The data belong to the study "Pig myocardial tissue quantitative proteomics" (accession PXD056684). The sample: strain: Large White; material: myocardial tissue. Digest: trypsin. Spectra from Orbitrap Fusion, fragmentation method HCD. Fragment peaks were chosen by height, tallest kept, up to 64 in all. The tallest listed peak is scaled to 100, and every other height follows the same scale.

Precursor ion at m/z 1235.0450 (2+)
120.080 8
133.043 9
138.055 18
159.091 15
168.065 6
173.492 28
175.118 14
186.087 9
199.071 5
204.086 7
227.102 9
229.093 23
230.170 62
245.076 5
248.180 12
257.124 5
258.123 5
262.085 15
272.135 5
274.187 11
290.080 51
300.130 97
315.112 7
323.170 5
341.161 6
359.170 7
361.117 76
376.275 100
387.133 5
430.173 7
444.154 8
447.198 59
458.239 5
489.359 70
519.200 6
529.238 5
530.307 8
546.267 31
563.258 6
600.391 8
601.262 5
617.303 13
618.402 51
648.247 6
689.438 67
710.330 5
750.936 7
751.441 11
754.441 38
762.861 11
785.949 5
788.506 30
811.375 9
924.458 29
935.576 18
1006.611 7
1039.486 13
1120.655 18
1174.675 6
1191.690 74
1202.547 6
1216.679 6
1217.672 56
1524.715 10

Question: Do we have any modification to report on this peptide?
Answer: Yes. What should be reported: carbamidomethylation on C1 and carbamidomethylation on C18.

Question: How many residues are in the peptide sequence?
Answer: Number of residues: 21.

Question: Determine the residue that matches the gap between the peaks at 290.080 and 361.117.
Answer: Subtraction gives 71.037, which matches the residue mass of alanine (A) (71.037).

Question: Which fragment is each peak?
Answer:
175.118 → y1 +R
274.187 → y2 +V
563.258 → y4 +C(cam)E
710.330 → y5 +F
811.375 → y6 +T
924.458 → y7 +L
1039.486 → y8 +D
1202.547 → y9 +Y
1524.715 → y13
762.861 → y13(2+)
290.080 → b2 +C(cam)E
361.117 → b3 +A
648.247 → b5 +WT
133.043 → a1
262.085 → a2
323.170 → int. PGPA
341.161 → int. AWT-H2O
359.170 → int. AWT
601.262 → int. PGPAYD
120.080 → imm F
159.091 → imm W

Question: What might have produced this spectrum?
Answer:
1) C(cam)EAWTAPEPGPAYDLTFC(cam)EVR - high, 99%

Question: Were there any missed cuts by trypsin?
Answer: None were missed.

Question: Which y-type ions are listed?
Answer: y1, y2, y4, y5, y6, y7, y8, y9 and y13.